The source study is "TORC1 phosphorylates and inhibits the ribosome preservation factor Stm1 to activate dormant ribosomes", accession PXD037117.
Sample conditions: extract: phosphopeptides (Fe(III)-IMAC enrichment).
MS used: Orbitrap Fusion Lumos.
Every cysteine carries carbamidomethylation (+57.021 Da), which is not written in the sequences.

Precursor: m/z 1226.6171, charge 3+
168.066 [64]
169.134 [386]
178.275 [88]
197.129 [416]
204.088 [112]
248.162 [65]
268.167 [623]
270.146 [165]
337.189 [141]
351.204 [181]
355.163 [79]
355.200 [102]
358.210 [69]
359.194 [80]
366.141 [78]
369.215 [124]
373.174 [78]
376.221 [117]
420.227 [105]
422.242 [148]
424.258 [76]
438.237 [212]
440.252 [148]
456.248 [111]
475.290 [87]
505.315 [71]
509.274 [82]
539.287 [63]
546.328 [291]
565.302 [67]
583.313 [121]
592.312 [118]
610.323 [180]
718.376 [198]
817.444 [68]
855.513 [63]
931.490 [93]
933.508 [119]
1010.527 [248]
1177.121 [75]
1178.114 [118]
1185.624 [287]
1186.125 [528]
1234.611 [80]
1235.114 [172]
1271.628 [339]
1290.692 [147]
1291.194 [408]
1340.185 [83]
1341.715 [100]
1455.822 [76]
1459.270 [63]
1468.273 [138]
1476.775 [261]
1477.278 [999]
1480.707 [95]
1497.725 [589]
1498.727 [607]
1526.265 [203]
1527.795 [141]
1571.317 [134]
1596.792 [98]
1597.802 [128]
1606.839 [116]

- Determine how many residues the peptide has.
  The peptide is 36 residues long.

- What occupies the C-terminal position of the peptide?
  Lysine, K.

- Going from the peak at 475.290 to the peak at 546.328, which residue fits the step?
  A difference of 71.038 is observed; it matches alanine (A), residue mass 71.037.

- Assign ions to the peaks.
  y2 = 248.162; y3 = 376.221; y4 = 475.290; y5 = 546.328; y7 = 718.376; y8 = 817.444; y9 = 931.490; y12 = 1271.628; y14 = 1497.725; y15 = 1596.792; y19++ = 1010.527; y23++ = 1234.611; b3 = 270.146; b4 = 369.215; b5 = 440.252; y3-H2O = 358.210; y3-NH3 = 359.194; y23-H3PO4++ = 1185.624; y25-H3PO4++ = 1290.692; y29-H3PO4++ = 1476.775; b4-H2O = 351.204; b5-H2O = 422.242; b6-H2O = 509.274; b7-H2O = 610.323; PV-CO internal = 169.134; PV internal = 197.129; APV internal = 268.167; PVAS internal = 355.200; STPS internal = 373.174; PPTK internal = 424.258; PVAST internal = 456.248; PSSTPI internal = 583.313; y23-H3PO4++ isotope = 1186.125; y23++ isotope = 1235.114; y25-H3PO4++ isotope = 1291.194; y14 isotope = 1498.727; y15 isotope = 1597.802

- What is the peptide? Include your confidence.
  1. TAPVASTPSSTPIPALS(ph)PPTKVPEPNENVGDAVQTK: 98%

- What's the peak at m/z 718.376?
  m/z 718.376: y7, the last 7 residues (GDAVQTK), charge 1+.

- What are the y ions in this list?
  y2, y3, y4, y5, y7, y8, y9, y12, y14, y15, y19 and y23.